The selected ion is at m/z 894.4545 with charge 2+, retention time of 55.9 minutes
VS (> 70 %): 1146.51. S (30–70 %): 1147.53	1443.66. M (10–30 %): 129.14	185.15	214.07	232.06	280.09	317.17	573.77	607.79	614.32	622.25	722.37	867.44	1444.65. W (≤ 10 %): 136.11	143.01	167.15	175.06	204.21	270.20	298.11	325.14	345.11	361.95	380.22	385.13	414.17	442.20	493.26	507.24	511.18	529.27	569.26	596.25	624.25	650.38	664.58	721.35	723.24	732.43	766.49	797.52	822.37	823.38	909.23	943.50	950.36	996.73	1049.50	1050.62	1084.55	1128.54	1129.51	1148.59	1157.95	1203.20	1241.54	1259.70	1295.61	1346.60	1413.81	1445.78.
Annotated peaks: 1146.51 = y11, 1147.53 = y11 13C, 1443.66 = y14, 1444.65 = y14 13C, 317.17 = a4, 232.06 = b3, 214.07 = b3-H2O, 722.37 = y14 2+ or b8-NH3, 622.25 = y6, 573.77 = y11 2+, 129.14 = y1-H2O, 614.32 = a7, 822.37 = y8, 345.11 = b4, 511.18 = b6-H2O, 624.25 = b7-H2O, 1259.70 = y12, 1128.54 = y11-H2O, 175.06 = b2, 1346.60 = y13, 414.17 = a5, 529.27 = b6, 950.36 = y9, 1050.62 = b11-NH3, 823.38 = y8 13C, 1241.54 = y12-H2O, 442.20 = b5
ID: SSGLPSIPVQTVSSEDGK
Assignment confidence: 0.99
Modified residues: none; Calculated monoisotopic mass: 1786.8949 Da; Matched intensity: 66%; Protein's organism: Xenopus laevis; Neutral mass: 1786.894 Da; Order taken from the database: P8-V9, T11-V12, S13-K18

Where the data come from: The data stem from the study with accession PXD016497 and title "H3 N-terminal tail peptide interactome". The specimen is from Xenopus laevis. Sample conditions: material: egg extract; extract: biotinylated H3.3 N-terminal tail peptide pull-down, streptavidin beads. Protease: trypsin. Instrument: Orbitrap Fusion; fragmentation: HCD. Fragment tolerance: 0.5 m/z.